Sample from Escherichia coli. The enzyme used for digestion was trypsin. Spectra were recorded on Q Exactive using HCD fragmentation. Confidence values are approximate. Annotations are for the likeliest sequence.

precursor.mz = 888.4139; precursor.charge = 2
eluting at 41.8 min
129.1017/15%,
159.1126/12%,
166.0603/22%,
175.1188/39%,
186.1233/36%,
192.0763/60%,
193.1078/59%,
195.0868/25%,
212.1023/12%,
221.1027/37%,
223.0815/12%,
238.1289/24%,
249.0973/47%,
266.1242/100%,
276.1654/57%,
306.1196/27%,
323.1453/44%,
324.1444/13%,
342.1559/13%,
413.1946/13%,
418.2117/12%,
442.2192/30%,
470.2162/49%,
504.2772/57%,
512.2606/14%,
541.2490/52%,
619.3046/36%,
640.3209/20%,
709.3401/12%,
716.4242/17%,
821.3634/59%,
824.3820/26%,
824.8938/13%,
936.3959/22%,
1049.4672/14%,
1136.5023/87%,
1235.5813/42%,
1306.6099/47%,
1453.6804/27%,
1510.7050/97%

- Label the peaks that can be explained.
  175.1188 -> y_1; 276.1654 -> y_2; 504.2772 -> y_4; 619.3046 -> y_5; 821.3634 -> y_7; 936.3959 -> y_8; 1049.4672 -> y_9; 1136.5023 -> y_10; 1235.5813 -> y_11; 1306.6099 -> y_12; 1453.6804 -> y_13; 1510.7050 -> y_14; 824.3820 -> y_15²⁺; 266.1242 -> b_2; 323.1453 -> b_3; 470.2162 -> b_4; 541.2490 -> b_5; 640.3209 -> b_6; 709.3401 -> b_7-H2O; 238.1289 -> a_2; 442.2192 -> a_4; 195.0868 -> int. HG; 342.1559 -> int. HGF; 413.1946 -> int. HGFA

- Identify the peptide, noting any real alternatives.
  [Carbamidomethyl]-AHGFAVSLDSDDVETR [90%]

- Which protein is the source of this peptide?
  Uncharacterized HTH-type transcriptional regulator YciT (yciT, P76034), residues 50 to 65.